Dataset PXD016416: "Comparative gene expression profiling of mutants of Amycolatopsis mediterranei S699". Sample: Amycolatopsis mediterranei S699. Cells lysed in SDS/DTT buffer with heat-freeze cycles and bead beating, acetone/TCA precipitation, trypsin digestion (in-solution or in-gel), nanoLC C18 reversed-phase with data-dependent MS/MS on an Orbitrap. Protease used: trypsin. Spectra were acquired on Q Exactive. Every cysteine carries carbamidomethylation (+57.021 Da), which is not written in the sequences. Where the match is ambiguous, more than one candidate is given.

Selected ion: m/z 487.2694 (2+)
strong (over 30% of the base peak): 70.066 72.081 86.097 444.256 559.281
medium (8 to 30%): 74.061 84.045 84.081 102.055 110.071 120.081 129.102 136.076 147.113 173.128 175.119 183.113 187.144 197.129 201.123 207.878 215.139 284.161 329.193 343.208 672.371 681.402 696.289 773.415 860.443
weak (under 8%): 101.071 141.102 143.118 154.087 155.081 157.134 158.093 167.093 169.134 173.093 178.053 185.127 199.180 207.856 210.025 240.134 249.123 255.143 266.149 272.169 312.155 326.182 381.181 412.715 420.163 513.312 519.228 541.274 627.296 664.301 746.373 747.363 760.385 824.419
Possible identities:
#1 LSTLDTPAR: 99%
PTMs: none
Calculated mass: 972.5240 Da
Precursor error: +0.2 ppm
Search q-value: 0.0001
Taxon: Amycolatopsis mediterranei
Neutral mass: 972.524 Da
Residues the ladder does not order: P7-A8
What each peak is: 70.066 (imm. P), 74.061 (imm. T), 86.097 (imm. L/I), 158.093 (y1-NH3+), 173.128 (a2+), 175.119 (y1+), 183.113 (b2-H2O+), 187.144 (int TL-CO), 197.129 (int TL-H2O), 201.123 (b2+), 215.139 (int TL), 284.161 (b3-H2O+), 326.182 (y3-NH3+), 343.208 (y3+), 444.256 (y4+), 541.274 (y5-H2O+), 559.281 (y5+), 672.371 (y6+), 773.415 (y7+), 860.443 (y8+)